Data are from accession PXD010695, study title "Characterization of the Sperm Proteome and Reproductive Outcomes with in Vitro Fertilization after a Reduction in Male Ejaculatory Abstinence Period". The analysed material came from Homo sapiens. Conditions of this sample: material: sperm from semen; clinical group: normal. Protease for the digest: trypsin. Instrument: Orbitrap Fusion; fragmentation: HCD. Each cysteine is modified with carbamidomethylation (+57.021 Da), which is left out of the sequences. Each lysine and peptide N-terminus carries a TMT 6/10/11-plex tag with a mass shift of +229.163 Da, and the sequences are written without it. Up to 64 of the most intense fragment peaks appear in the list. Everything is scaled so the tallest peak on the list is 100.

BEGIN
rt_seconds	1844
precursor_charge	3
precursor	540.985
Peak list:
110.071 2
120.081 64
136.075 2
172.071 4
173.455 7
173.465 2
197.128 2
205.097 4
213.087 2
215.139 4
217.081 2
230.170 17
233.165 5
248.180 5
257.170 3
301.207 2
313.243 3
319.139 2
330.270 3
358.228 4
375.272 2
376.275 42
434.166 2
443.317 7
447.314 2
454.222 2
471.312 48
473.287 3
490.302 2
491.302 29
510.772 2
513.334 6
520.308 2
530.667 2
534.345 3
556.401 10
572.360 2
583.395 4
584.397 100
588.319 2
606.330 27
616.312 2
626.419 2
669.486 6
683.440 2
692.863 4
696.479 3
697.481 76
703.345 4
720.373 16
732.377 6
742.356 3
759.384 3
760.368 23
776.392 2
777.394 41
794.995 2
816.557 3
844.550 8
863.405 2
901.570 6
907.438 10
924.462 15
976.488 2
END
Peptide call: AGLILFGNDDK, probability 99%
Modifications: only the fixed ones
Molecular formula: C68[13C]8H123N15[15N]2O21
Matched intensity: 85%
Backbone bonds with an ion: 10 of 10
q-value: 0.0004
From protein: Cytosolic 10-formyltetrahydrofolate dehydrogenase (ALDH1L1, O75891)
Protein's organism: Homo sapiens
Interpreted peaks:
120.081 → immonium F
172.071 → GN internal
205.097 → FG internal
230.170 → cleaved tag
301.207 → b1
319.139 → FGN internal
358.228 → b2
376.275 → y1
434.166 → FGND internal
443.317 → a3
454.222 → y6-NH3++
471.312 → b3
473.287 → y2-H2O
491.302 → y2
556.401 → a4
584.397 → b4
588.319 → y3-H2O
606.330 → y3
669.486 → a5
697.481 → b5
703.345 → y4-NH3
720.373 → y4
759.384 → y5-H2O
760.368 → y5-NH3
777.394 → y5
816.557 → a6
844.550 → b6
901.570 → b7
907.438 → y6-NH3
924.462 → y6